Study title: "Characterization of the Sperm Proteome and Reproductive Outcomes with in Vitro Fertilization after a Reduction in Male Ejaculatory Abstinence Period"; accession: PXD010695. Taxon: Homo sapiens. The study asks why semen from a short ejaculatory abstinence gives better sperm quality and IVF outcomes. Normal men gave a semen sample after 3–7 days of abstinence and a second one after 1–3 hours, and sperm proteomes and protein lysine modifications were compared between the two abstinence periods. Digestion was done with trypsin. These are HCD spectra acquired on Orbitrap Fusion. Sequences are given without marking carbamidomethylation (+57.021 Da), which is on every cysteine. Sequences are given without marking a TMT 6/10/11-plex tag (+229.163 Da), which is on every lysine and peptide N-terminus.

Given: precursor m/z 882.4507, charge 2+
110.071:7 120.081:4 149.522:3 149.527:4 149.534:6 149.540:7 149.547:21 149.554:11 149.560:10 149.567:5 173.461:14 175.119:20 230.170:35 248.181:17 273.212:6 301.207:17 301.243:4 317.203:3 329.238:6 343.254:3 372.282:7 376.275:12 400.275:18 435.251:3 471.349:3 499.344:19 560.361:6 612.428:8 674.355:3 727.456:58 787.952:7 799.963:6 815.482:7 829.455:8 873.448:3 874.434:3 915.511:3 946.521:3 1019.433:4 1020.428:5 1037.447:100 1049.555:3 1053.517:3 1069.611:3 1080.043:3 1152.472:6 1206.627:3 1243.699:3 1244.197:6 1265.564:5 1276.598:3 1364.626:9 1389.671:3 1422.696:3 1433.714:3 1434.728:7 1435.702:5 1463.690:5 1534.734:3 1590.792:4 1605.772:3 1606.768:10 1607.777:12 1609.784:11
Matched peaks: [(175.119, "y1 +R"), (1037.447, "y9"), (1152.472, "y10 +D"), (1265.564, "y11 +L"), (1364.626, "y12 +V"), (1463.690, "y13 +V"), (301.207, "b1 +A"), (400.275, "b2 +V"), (499.344, "b3 +V"), (612.428, "b4 +L"), (727.456, "b5 +D"), (1019.433, "y9-H2O"), (1020.428, "y9-NH3"), (273.212, "a1"), (372.282, "a2"), (471.349, "a3"), (873.448, "precursor-H2O^2"), (120.081, "immonium F"), (230.170, "whole tag")]
Match: AVVLDPSNGFNMDR
Match confidence: 90%
Mods: only the fixed ones
Theoretical neutral mass: 1762.8875 Da
Share of listed intensity explained: 55%
Cleavages seen: 6 of 13
Residues the ladder does not order: P6-D13
Another precursor seems to contribute: ITDDMDQVELK [z=2] - y1 376.275, b4 674.355, y8 1206.627, b9 1276.598, b10 1389.671, y10 1422.696